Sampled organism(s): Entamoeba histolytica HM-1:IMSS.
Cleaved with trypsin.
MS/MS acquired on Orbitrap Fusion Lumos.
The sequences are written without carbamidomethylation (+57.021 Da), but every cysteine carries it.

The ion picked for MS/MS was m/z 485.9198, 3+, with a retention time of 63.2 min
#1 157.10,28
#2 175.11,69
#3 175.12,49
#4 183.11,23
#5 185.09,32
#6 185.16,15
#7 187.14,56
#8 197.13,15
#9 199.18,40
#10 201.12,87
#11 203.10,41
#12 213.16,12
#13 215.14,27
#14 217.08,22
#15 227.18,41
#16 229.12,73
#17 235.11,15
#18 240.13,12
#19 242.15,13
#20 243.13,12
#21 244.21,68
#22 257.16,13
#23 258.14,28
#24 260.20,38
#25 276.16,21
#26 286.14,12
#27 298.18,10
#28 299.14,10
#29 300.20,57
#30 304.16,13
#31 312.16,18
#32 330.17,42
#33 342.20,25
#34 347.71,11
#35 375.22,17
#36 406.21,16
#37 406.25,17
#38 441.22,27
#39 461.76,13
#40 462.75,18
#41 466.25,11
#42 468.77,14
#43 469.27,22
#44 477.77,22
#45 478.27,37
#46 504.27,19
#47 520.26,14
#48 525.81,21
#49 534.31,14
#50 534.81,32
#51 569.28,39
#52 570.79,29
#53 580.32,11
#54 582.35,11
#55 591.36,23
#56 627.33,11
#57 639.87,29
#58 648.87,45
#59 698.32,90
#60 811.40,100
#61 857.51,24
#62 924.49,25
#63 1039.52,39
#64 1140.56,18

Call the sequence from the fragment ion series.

At charge 3+, a precursor m/z of 485.9198 gives a neutral mass of 1454.738 Da.

Stepping through the y ions from the C-terminus, beginning from water plus a proton (19.018):
y1 175.12: +156.10 = R
y2 304.16: +129.04 = E
y3 441.22: +137.06 = H
y4 569.28: +128.06 = Q
y5 698.32: +129.04 = E
y6 811.40: +113.08 = L/I
y7 924.49: +113.09 = L/I
y8 1039.52: +115.03 = D
y9 1140.56: +101.04 = T
Last y -> MH+ (whole peptide): 315.18 = a gap, not read here

Together the steps give <gap 315.18>TDLLEQHER, with each open stretch written as its mass. L stands for leucine or isoleucine, which have the same mass.

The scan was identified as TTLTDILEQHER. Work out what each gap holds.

- TTL: calculated 315.179, observed 315.18
Total: 1454.737 Da calculated, 1454.738 Da from the precursor.

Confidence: secure, 99%
Marked peaks:
a2: 175.11
y1: 175.12
b2-18: 185.09
b2: 203.10
b3-18: 298.18
y2: 304.16
LTD-18 internal: 312.16
LTD internal: 330.17
DIL internal: 342.20
y6(2+): 406.21
y3: 441.22
y7(2+): 462.75
y8(2+): 520.26
y4: 569.28
y9(2+): 570.79
y10(2+): 627.33
y5: 698.32
y6: 811.40
y7: 924.49
y8: 1039.52
y9: 1140.56